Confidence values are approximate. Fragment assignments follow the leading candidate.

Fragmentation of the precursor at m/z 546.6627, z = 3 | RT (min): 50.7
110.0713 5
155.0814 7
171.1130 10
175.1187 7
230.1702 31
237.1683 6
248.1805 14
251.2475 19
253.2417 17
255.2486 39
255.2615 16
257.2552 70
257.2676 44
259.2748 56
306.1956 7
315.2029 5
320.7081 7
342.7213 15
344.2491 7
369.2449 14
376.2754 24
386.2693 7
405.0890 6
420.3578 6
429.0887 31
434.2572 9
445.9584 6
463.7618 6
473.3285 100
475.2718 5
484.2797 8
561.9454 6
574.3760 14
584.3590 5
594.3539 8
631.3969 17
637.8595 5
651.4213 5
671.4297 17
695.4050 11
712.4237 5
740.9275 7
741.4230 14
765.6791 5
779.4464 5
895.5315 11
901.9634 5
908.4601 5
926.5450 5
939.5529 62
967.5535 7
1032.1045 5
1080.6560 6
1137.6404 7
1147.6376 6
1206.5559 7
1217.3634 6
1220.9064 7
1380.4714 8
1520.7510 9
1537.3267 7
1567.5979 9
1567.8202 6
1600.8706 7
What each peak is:
y1	376.2754
y2	473.3285
y2++	237.1683
y3	574.3760
y4	671.4297
y7	926.5450
b1	386.2693
b3++	306.1956
b4	712.4237
b7	967.5535
b7++	484.2797
y9-H2O	1137.6404
b3-NH3	594.3539
b4-NH3	695.4050
b7-H2O++	475.2718
b9-H2O	1147.6376
a7	939.5529
tag ion	230.1702
Likeliest peptide: (tmt)-RPQTPGTPTPK(tmt) (firm)
PTMs: a TMT 6/10/11-plex tag on the N-terminus and a TMT 6/10/11-plex tag on K11; Precursor error: -0.2 ppm; Intensity explained: 36%; Bond coverage: 7 of 10; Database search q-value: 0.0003; Neutral mass: 1636.966 Da; Residues whose order the peaks leave open: P2-Q3, P5-T7

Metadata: The sample analysed here came from Cyprinodon variegatus. Sample conditions: run type: fraction series; material: liver; sex: male; TMT mix: 5 ethinyl estradiol 100 ng/L pools and 5 solvent control (DMSO) pools; time: 7 days exposure. Cleavage enzyme: trypsin. Instrument used: LTQ Orbitrap Elite.